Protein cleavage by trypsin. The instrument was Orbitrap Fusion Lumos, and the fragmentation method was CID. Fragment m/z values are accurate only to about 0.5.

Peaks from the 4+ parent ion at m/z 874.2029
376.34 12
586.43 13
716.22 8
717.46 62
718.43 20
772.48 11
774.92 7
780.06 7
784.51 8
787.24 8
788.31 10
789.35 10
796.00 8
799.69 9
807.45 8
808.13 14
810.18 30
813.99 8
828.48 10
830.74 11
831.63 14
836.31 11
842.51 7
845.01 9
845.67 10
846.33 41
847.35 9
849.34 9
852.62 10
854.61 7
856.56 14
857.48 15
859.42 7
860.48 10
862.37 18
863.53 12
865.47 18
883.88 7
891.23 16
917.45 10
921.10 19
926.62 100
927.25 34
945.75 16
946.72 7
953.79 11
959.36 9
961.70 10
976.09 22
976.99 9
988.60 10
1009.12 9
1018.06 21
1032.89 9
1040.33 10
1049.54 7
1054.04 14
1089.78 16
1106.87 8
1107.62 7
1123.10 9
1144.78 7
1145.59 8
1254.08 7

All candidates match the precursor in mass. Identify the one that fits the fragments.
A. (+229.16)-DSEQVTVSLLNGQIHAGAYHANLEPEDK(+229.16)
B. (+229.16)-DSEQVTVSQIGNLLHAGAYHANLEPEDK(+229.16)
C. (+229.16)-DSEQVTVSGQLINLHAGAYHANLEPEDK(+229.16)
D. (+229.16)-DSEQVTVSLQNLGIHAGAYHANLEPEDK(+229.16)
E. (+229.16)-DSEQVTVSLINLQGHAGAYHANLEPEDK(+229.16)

Best fit: D
Count the b and y ions that match: 19 for A, 20 for B, 19 for C, 22 for D and 19 for E.

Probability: 0.99
What each peak is:
376.34: y1
717.46: y4
718.43: y4 iso1
787.24: y12++
788.31: b5
807.45: y20+++
808.13: b21+++
828.48: y5-H2O
836.31: y21+++
846.33: y5
847.35: y5 iso1
857.48: b14++
891.23: y14++
961.70: b16++
976.09: y16++
988.60: b7
1032.89: y17++
1089.78: y18++
1254.08: y21++